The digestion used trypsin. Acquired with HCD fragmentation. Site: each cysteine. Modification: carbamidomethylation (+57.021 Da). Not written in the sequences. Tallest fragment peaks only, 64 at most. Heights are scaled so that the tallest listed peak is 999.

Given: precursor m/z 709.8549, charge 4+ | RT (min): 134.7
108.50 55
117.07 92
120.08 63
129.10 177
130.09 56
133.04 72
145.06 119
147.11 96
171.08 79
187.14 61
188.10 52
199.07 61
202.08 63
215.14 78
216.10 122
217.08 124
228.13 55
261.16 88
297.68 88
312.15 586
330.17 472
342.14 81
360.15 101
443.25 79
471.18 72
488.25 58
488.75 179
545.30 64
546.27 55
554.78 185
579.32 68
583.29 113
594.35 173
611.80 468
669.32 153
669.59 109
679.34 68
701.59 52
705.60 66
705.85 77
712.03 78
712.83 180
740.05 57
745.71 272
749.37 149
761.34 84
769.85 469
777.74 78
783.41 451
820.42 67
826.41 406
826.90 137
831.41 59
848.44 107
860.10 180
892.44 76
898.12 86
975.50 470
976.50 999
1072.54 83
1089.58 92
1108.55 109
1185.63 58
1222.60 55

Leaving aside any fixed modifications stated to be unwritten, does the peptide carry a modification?
Modifications to report: none.

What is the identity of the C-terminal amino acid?
It is lysine (K).

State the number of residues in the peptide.
26 residues in total.

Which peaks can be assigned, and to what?
| m/z | ion |
|---|---|
| 147.11 | y1 +K |
| 261.16 | y2 +N |
| 749.37 | y6 |
| 848.44 | y7 +V |
| 1108.55 | y9 +PY |
| 554.78 | y9^2 |
| 583.29 | y10^2 +G |
| 1222.60 | y11 +G |
| 611.80 | y11^2 |
| 712.83 | y13^2 +SD |
| 769.85 | y14^2 +N |
| 712.03 | y19^3 |
| 745.71 | y20^3 +T |
| 783.41 | y21^3 +L |
| 860.10 | y23^3 +TE |
| 898.12 | y24^3 +N |
| 145.06 | b2 +GS |
| 360.15 | b4 +NT |
| 1072.54 | b10 |
| 129.10 | y1-18 |
| 130.09 | y1-17 |
| 831.41 | y7-17 |
| 546.27 | y9-17^2 |
| 761.34 | y14-17^2 |
| 342.14 | b4-18 |
| 471.18 | b5-18 |
| 117.07 | a2 |
| 705.60 | precursor-17^4 |
| 187.14 | internal LT-28 |
| 188.10 | internal NT-28 |
| 202.08 | internal SN |
| 215.14 | internal LT |
| 216.10 | internal NT |
| 228.13 | internal NI |
| 443.25 | internal ELTV |
| 133.04 | imm(C(cam)) |
| 705.85 | precursor-17^4 M+1 |

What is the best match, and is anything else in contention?
GSNTELTVRNIINSDGGPYVCRATNK
Confidence in the match: confident, 99%

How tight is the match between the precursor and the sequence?
The theoretical value, m/z 709.8556, yields a relative error of -1.0 ppm.